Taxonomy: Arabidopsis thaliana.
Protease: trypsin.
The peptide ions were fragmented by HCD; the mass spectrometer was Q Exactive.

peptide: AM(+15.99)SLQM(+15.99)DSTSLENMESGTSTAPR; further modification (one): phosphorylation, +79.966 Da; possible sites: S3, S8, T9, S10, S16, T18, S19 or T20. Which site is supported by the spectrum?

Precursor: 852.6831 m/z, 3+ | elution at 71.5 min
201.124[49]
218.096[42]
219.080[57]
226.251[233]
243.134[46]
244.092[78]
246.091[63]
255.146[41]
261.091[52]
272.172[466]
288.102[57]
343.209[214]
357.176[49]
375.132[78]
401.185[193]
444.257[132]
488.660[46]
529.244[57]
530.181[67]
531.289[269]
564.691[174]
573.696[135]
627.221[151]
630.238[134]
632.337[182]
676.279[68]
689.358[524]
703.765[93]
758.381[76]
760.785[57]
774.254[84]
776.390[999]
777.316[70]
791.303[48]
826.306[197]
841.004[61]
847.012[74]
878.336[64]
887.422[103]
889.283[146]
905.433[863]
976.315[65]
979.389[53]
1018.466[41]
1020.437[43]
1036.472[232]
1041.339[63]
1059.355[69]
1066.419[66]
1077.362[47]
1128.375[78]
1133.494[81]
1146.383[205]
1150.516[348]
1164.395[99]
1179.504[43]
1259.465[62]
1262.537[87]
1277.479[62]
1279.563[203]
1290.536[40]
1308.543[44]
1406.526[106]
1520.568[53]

S3 is the modified position, so the peptide reads AM(+15.99)S(+79.97)LQM(+15.99)DSTSLENMESGTSTAPR. Ion(s) b5 at 627.221, b6 at 774.254 and b7 at 889.283: match for S3, no match for S8. Looking at b5 at 627.221, b6 at 774.254 and b7 at 889.283, the match is with S3, not with T9. Checked against b5 at 627.221, b6 at 774.254 and b7 at 889.283: S3 fits, no fit for S10.

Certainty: 99%
Labelled peaks: 272.172 -> y2 | 343.209 -> y3 | 444.257 -> y4 | 531.289 -> y5 | 632.337 -> y6 | 689.358 -> y7 | 776.390 -> y8 | 905.433 -> y9 | 1036.472 -> y10 | 1150.516 -> y11 | 1279.563 -> y12 | 219.080 -> b2 | 627.221 -> b5 | 774.254 -> b6 | 889.283 -> b7 | 976.315 -> b8 | 1077.362 -> b9 | 1164.395 -> b10 | 1277.479 -> b11 | 1406.526 -> b12 | 1520.568 -> b13 | 255.146 -> y2-NH3 | 758.381 -> y8-H2O | 887.422 -> y9-H2O | 1018.466 -> y10-H2O | 1133.494 -> y11-NH3 | 1262.537 -> y12-NH3 | 1020.437 -> y19-H2O++ | 288.102 -> b3-H3PO4 | 401.185 -> b4-H3PO4 | 529.244 -> b5-H3PO4 | 676.279 -> b6-H3PO4 | 791.303 -> b7-H3PO4 | 878.336 -> b8-H3PO4 | 979.389 -> b9-H3PO4 | 1059.355 -> b9-H2O | 1066.419 -> b10-H3PO4 | 1146.383 -> b10-H2O | 1179.504 -> b11-H3PO4 | 1259.465 -> b11-H2O | 1308.543 -> b12-H3PO4 | 847.012 -> precursor-NH3+++ | 201.124 -> int. SL | 218.096 -> int. NM-CO | 243.134 -> int. LE | 244.092 -> int. EN | 246.091 -> int. NM | 261.091 -> int. ME | 357.176 -> int. LEN | 375.132 -> int. ENM